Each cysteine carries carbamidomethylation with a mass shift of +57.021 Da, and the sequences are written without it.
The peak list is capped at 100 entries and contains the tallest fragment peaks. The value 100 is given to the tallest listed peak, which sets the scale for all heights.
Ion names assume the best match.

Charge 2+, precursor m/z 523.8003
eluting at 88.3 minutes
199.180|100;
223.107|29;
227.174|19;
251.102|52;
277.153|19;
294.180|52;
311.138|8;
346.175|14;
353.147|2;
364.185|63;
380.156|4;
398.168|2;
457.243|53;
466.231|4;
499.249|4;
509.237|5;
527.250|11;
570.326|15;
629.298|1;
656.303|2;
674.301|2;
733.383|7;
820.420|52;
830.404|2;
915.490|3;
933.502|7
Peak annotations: 294.180 -> y2 +FK, 457.243 -> y3 +Y, 570.326 -> y4 +I, 733.383 -> y5 +Y, 820.420 -> y6 +S, 933.502 -> y7 +L, 227.174 -> b2 +LL, 277.153 -> y2-NH3, 915.490 -> y7-H2O, 199.180 -> a2, 223.107 -> int. SY-CO, 251.102 -> int. SY, 311.138 -> int. YF, 346.175 -> int. LSY-H2O, 364.185 -> int. LSY, 527.250 -> int. SYIY
Peptide: LLSYIYFK [99%]
Molecular formula: C54H79N9O12; Error: +1.2 ppm; Intensity explained: 95%; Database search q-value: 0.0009; Precursor neutral mass: 1045.586 Da

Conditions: The sample under study is from Salmo salar. Conditions of this sample: material: blood plasma. The peptides result from digestion with trypsin. Note that the instrument was Q Exactive.